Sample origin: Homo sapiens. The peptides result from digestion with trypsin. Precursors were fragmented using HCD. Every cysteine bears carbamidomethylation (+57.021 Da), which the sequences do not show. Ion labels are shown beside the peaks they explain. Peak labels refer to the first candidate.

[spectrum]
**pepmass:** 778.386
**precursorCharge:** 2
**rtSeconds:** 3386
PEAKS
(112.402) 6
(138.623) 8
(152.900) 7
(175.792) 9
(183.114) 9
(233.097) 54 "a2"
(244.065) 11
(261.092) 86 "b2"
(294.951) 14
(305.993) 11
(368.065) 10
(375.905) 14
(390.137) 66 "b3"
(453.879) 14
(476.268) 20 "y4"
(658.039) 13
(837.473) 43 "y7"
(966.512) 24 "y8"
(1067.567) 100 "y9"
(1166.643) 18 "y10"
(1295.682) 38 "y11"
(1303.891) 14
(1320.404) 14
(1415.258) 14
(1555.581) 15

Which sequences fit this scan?
MEEVTETFLSLEK (very high)

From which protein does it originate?
Ninein (NIN, Q8N4C6), residues 1297 to 1309.